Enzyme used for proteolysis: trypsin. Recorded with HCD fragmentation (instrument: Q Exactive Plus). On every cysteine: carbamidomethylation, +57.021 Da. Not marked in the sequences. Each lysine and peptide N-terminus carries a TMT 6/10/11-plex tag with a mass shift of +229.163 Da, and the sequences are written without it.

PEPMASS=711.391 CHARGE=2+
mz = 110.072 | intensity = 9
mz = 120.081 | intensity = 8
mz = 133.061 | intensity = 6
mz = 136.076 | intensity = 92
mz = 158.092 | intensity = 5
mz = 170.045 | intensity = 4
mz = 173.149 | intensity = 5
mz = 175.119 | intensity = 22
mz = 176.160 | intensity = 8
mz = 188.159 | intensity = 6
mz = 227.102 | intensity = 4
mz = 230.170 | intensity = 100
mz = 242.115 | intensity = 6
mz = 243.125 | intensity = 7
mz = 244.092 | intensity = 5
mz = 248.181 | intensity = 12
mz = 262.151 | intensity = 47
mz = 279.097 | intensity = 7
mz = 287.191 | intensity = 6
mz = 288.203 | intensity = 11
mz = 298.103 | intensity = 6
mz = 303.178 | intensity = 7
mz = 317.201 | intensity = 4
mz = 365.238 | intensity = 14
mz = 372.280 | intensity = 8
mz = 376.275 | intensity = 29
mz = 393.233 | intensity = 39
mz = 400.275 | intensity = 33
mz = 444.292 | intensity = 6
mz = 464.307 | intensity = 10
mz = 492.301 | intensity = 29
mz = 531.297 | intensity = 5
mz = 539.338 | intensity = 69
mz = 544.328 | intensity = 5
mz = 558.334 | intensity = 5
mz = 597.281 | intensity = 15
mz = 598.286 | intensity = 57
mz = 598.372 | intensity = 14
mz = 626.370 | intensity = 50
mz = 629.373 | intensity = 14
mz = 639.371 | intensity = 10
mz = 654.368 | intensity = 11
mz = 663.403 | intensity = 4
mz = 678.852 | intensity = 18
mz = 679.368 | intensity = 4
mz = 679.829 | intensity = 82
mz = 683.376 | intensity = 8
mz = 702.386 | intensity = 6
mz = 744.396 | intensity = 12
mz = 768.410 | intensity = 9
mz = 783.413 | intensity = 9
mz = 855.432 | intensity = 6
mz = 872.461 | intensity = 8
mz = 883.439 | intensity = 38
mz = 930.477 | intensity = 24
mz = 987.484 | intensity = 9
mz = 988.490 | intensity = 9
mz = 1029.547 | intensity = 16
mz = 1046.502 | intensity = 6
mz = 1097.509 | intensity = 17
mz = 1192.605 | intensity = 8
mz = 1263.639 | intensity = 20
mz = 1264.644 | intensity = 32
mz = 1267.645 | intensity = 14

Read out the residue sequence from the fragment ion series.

The precursor, m/z 711.391 with charge state 2+, has neutral mass 1420.767 Da.

Reading from the C-terminal end, the y series starts at water plus a proton (19.018):
y1 376.275: +357.257 = K(+229.16)
y2 539.338: +163.063 = Y
y3 654.368: +115.030 = D
y4 783.413: +129.045 = E
y5 930.477: +147.064 = F
y6 1029.547: +99.070 = V
Between the last y ion and the whole peptide (MH+): 392.23 = Y with the terminal +229.16

b series, read from the N-terminus, beginning at a proton (1.007):
b1 393.233: +392.226 = Y with the terminal +229.16
b2 492.301: +99.068 = V
b3 639.371: +147.070 = F
b4 768.410: +129.039 = E
b5 883.439: +115.029 = D
b6 1046.502: +163.063 = Y
From the final b ion to the whole peptide (MH+ minus water): 357.26 = K(+229.16)

The peptide comes out as YVFEDYK, calculated mass 1420.764 Da.

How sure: 99%
Fragment assignments:
mz,ion
230.170,intact tag
136.076,imm Y
539.338,y2
393.233,b1
883.439,b5
492.301,b2
376.275,y1
930.477,y5
1029.547,y6
365.238,a1
654.368,y3
639.371,b3
464.307,a2
768.410,b4
783.413,y4
120.081,imm F
702.386,prec-H2O 2+
1046.502,b6